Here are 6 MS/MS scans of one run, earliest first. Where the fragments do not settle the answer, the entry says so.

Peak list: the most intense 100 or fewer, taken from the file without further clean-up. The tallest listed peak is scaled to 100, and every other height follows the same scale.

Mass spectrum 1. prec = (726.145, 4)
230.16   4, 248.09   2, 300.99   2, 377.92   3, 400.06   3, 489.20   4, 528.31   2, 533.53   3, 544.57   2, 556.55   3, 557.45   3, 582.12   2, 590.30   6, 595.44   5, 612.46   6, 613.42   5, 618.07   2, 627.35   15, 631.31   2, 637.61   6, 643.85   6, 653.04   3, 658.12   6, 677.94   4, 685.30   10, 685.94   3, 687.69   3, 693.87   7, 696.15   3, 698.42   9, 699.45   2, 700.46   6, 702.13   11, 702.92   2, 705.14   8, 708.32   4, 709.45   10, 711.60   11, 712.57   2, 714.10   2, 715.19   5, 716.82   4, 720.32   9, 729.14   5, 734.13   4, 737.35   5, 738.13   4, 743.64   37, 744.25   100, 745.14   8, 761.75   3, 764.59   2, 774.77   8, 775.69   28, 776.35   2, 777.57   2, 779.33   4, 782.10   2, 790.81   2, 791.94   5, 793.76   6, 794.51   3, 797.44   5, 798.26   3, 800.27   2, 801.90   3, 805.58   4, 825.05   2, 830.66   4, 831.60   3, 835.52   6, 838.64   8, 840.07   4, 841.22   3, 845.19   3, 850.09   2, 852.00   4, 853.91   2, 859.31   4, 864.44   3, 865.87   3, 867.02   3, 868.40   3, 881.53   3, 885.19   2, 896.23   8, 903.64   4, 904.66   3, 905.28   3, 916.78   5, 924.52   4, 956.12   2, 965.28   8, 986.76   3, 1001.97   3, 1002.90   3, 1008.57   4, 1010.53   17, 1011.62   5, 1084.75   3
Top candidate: no peptide assigned

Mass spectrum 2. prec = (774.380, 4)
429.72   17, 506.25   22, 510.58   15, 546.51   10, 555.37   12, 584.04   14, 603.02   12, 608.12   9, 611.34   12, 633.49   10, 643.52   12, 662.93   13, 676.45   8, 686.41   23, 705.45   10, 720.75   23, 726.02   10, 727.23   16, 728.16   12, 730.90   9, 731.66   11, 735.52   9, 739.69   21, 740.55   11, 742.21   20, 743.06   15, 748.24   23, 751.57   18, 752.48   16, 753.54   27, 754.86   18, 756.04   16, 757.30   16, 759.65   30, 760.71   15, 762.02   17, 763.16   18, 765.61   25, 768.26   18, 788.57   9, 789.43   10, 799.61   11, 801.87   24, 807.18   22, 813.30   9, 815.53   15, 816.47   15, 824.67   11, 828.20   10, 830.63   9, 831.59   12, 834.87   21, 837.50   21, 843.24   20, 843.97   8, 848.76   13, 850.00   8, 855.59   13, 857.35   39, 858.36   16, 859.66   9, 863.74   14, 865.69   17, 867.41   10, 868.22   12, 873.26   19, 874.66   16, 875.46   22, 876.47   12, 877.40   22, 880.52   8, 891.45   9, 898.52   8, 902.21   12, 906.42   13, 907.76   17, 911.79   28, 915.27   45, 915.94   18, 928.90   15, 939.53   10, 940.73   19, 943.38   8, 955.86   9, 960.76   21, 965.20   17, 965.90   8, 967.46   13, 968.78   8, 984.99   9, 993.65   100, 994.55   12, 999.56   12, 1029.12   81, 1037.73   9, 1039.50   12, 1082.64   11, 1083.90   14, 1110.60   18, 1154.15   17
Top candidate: [TMT6plex]-FEPGQSYAGVVQYSHSQ[Deamidated]MQEHVSLR (weak); [TMT6plex]-FEPGQSYAGVVQYSHSQMQEHVSLR as its M+1 isotope (very weak); [TMT6plex]-FEPGQSYAGVVQ[Deamidated]YSHSQMQEHVSLR (very weak)
Ions assigned (first sequence):
y5: 611.34
y8: 999.56
y13²⁺: 801.87
y15²⁺: 915.27
y16²⁺: 965.20
y17²⁺: 993.65
y18²⁺: 1029.12
y20²⁺: 1154.15
b2: 506.25
b6: 875.46
b15²⁺: 940.73
y19²⁺ or y9-H2O: 1110.60
b6+i: 876.47

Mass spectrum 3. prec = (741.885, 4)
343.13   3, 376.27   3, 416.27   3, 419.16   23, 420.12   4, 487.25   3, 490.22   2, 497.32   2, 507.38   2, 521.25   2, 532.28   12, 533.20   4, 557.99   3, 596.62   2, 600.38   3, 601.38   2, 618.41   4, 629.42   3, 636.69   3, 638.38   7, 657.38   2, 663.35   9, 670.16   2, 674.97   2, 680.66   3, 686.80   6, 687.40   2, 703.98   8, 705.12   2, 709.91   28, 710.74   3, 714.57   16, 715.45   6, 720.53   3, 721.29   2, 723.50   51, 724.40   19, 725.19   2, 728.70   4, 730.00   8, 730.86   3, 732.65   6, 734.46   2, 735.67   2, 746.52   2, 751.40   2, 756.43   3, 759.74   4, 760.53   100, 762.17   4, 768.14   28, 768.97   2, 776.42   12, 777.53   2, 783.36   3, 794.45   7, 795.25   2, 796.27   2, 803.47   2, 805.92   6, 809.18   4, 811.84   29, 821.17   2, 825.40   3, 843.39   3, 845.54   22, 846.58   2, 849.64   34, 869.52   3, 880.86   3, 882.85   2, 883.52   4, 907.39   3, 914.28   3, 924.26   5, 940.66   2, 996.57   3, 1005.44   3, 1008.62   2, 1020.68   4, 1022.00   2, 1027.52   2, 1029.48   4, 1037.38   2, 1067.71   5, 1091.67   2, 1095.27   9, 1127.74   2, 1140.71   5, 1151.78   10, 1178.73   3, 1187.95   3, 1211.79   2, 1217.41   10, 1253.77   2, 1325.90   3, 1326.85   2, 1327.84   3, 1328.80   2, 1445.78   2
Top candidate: [TMT6plex]-GPP[Oxidation]GRP[Oxidation]GLP[Oxidation]GADGLP[Oxidation]GPP[Oxidation]GTMLMLPFR (moderate); [TMT6plex]-GP[Oxidation]P[Oxidation]GRPGLP[Oxidation]GADGLP[Oxidation]GPP[Oxidation]GTMLMLPFR (very weak)
Ions assigned (first sequence):
y3: 419.16
y4: 532.28
y5: 663.35
y6: 776.42
y7: 907.39
y8: 1008.62
y13²⁺: 723.50
b13²⁺: 703.98
b14²⁺: 760.53
b16²⁺: 845.54
b20²⁺: 1029.48
b21²⁺: 1095.27
b22²⁺: 1151.78
b23²⁺: 1217.41
y13-H2O²⁺: 714.57
y3+i: 420.12
y4+i: 533.20
y6+i: 777.53

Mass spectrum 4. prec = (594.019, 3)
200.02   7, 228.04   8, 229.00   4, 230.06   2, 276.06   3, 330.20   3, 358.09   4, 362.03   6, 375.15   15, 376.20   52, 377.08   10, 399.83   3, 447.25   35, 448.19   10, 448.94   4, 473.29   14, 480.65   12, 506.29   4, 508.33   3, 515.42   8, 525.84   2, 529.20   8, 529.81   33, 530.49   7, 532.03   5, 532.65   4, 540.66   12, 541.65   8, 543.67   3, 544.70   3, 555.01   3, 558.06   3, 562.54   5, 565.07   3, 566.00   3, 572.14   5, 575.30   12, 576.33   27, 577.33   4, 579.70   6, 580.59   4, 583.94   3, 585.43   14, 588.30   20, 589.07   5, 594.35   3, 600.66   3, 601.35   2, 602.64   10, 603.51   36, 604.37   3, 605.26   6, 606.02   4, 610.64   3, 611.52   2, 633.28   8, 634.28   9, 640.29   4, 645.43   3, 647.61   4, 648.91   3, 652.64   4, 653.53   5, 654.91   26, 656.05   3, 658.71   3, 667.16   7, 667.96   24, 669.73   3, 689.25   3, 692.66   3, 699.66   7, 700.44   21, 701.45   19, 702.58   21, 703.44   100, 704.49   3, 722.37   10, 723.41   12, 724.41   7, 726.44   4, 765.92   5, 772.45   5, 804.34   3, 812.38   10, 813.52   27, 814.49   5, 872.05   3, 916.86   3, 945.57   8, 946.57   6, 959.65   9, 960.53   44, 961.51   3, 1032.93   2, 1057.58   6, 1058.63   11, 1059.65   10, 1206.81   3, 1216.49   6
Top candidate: [TMT6plex]-Q[Deamidated]SGVVPFIFQAK[TMT6plex] (moderate)
Ions assigned:
y1: 376.20
y2: 447.25
y3: 575.30
y4: 722.37
y7²⁺: 540.66
b7: 945.57
b7²⁺: 473.29
b8: 1058.63
b8²⁺: 529.81
b9²⁺: 603.51
b4-NH3: 585.43
y11-H2O²⁺ or b11²⁺: 702.58
precursor-H2O³⁺: 588.30
y1+i: 377.08
y2+i: 448.19
b7+i: 946.57

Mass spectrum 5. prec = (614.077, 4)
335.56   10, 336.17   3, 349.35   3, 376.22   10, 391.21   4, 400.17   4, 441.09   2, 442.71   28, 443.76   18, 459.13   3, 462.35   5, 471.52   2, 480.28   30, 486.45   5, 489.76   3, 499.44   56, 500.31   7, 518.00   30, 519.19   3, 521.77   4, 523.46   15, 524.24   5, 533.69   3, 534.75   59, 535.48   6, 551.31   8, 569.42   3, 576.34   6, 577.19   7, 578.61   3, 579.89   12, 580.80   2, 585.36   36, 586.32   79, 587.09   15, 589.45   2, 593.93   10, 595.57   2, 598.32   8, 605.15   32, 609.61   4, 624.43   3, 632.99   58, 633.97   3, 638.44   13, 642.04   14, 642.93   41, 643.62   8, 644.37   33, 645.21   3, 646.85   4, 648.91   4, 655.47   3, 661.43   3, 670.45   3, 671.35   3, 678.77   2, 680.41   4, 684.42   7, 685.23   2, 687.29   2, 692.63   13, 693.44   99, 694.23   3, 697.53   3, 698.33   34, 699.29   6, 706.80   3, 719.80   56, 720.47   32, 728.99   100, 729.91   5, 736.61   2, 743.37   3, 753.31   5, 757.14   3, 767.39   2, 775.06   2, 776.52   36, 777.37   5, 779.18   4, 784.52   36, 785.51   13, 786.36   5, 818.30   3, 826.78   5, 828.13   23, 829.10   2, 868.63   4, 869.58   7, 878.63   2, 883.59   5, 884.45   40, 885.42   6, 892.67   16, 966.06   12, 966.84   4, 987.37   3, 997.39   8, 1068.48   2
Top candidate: [TMT6plex]-AYSFWLATIERSEM[Oxidation]FK[TMT6plex] (very strong)
Ions assigned:
y1: 376.22
y2: 523.46
y8²⁺: 642.93
y9²⁺: 693.44
y10²⁺: 728.99
b3: 551.31
b4: 698.33
b5: 884.45
b5²⁺: 442.71
b6: 997.39
b8²⁺: 585.36
b9²⁺: 642.04
b11²⁺: 784.52
b12²⁺: 828.13
b13²⁺: 892.67
b14²⁺: 966.06
b9-H2O²⁺: 632.99
y12³⁺ or y7²⁺: 586.32
b4+i: 699.29
b5+i: 885.42

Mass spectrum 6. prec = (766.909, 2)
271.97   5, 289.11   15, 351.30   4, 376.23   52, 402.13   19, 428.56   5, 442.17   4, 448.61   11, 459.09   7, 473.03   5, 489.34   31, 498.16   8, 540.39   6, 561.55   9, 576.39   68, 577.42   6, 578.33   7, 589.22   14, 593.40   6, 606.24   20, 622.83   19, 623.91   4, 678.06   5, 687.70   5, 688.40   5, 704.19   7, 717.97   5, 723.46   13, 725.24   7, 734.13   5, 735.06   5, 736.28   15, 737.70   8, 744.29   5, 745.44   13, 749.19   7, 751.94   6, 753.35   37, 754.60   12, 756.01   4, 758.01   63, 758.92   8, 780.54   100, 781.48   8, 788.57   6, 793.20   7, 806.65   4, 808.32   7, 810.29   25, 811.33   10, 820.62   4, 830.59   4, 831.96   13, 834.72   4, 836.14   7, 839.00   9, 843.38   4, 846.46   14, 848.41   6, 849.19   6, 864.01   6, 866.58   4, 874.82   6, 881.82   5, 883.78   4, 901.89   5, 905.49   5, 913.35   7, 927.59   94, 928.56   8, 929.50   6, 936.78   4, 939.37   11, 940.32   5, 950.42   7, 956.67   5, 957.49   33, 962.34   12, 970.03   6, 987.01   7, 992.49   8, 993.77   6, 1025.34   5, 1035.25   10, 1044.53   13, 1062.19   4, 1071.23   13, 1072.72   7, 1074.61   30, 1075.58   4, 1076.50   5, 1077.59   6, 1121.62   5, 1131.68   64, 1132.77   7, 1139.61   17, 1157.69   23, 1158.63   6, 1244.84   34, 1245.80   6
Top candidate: C[Carbamidomethyl]QLGFFGFSIK[TMT6plex] (very strong)
Ions assigned:
y1: 376.23
y2: 489.34
y3: 576.39
y4: 723.46
y5: 780.54
y6: 927.59
y7: 1074.61
y8: 1131.68
y9: 1244.84
y9²⁺: 622.83
b2: 289.11
b3: 402.13
b5: 606.24
b6: 753.35
b7: 810.29
b8: 957.49
b9: 1044.53
b10: 1157.69
b4-NH3: 442.17
b5-NH3: 589.22
b6-NH3: 736.28
b8-H2O: 939.37
b10-H2O: 1139.61
a5: 578.33
precursor-H2O²⁺: 758.01
y3+i: 577.42
y5+i: 781.48
b7+i: 811.33
y6+i: 928.56
y7+i: 1075.58
y8+i: 1132.77
b10+i: 1158.63
y9+i: 1245.80

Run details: Species sampled: Homo sapiens. Peptides were produced with trypsin as the protease. Precursors were fragmented using CID; instrument: Orbitrap Fusion. Fragment tolerance: 0.5 m/z.